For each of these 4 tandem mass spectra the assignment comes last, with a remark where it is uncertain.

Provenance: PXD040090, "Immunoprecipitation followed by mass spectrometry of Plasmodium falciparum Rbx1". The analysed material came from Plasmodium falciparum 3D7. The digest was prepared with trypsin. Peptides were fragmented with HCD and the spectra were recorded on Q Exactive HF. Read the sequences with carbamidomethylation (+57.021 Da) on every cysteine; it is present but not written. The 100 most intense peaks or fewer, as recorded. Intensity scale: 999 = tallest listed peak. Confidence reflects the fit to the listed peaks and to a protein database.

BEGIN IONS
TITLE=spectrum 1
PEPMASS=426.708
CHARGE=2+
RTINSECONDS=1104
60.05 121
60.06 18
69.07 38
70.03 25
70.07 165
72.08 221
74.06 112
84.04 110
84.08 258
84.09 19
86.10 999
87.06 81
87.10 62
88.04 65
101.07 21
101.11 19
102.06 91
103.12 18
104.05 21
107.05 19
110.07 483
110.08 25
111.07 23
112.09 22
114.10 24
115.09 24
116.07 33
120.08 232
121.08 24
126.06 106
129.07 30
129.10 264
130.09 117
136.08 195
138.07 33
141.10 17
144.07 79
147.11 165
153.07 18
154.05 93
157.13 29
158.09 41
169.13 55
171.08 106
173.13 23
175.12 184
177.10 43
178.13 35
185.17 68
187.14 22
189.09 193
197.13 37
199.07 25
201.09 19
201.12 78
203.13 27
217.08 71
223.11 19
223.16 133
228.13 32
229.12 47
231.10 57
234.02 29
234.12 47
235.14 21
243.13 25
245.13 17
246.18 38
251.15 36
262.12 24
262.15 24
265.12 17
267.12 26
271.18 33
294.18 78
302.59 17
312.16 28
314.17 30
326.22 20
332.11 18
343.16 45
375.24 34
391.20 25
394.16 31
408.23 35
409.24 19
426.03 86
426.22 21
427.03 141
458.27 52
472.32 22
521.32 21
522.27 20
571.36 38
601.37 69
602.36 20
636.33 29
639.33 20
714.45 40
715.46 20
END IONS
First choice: not identified

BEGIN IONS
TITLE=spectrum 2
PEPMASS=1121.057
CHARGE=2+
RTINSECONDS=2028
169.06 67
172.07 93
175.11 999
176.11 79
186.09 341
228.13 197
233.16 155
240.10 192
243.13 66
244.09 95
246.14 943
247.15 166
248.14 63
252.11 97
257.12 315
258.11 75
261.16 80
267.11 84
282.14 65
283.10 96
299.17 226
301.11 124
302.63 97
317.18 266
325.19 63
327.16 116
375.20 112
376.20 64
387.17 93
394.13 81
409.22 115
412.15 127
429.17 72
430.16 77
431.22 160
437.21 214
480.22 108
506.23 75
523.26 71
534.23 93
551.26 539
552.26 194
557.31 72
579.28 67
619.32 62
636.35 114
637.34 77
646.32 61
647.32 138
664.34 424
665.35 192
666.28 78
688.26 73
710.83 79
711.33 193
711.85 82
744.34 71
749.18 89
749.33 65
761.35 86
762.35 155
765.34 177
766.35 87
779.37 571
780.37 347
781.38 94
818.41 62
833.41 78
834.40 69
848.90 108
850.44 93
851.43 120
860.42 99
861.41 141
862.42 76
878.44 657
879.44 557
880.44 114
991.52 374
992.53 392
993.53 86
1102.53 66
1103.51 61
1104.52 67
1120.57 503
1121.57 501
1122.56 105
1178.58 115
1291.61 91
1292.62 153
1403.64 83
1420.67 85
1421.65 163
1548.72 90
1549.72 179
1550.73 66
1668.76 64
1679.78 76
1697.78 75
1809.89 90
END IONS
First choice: unassigned

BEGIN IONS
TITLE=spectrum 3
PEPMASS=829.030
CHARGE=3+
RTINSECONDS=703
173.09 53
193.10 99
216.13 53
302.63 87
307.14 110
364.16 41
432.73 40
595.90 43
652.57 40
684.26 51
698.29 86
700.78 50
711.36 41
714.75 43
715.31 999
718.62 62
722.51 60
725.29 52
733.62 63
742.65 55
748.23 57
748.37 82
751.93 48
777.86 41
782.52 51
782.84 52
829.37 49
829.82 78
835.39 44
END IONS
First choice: no peptide assigned

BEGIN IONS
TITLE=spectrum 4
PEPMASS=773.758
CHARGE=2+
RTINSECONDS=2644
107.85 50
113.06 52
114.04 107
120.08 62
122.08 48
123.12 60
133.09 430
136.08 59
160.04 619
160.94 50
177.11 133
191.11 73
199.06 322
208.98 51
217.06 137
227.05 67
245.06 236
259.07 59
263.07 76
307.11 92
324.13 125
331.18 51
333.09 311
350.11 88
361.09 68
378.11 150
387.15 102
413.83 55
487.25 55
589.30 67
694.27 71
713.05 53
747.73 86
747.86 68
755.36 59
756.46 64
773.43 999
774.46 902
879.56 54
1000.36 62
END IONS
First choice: unknown